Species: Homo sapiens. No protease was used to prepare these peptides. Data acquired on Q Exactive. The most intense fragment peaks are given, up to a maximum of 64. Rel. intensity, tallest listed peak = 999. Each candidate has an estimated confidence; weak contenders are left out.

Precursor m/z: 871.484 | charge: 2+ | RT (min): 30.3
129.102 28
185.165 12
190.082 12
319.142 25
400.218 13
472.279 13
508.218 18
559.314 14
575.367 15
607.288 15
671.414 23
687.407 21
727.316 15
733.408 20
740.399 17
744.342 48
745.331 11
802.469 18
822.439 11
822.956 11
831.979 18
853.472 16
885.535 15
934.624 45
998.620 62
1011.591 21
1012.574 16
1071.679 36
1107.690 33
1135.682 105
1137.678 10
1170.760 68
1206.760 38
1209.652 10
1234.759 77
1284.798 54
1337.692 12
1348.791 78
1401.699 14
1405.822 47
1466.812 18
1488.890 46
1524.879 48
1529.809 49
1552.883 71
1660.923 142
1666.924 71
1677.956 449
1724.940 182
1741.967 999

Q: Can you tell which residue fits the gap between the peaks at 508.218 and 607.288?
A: A difference of 99.070 is observed; it matches valine (V), residue mass 99.068.

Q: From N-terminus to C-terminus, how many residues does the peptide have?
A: Number of residues: 15.

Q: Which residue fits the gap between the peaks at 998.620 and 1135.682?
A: The distance between the peaks is 137.062, which fits the residue mass of histidine (H), 137.059.

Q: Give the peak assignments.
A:
| m/z | ion |
|---|---|
| 185.165 | a(2) |
| 190.082 | y(2) |
| 319.142 | y(3)-H2O |
| 508.218 | y(5) |
| 607.288 | y(6) |
| 727.316 | y(7)-NH3 |
| 744.342 | y(7) |
| 885.535 | b(7) |
| 934.624 | b(8)-CH4SO |
| 998.620 | b(8) |
| 1071.679 | b(9)-CH4SO |
| 1107.690 | a(9) |
| 1135.682 | b(9) |
| 1206.760 | a(10) |
| 1209.652 | y(11)-CH4SO |
| 1234.759 | b(10) |
| 1284.798 | b(11)-CH4SO |
| 1348.791 | b(11) |
| 1401.699 | y(12) |
| 1405.822 | b(12) |
| 1488.890 | b(13)-CH4SO |
| 1524.879 | a(13) |
| 1529.809 | y(13) |
| 1552.883 | b(13) |
| 1666.924 | b(14) |
| 1741.967 | precursor |

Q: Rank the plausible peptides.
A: IVKQM[Oxidation]RILHVNGFNG - 99%

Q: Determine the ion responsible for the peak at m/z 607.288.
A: At m/z 607.288: y(6), corresponding to the last 6 residues (VNGFNG), charge 1+.

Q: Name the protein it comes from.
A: Guanine nucleotide-binding protein G(s) subunit alpha isoforms short (GNAS, P63092), residues 56 to 70.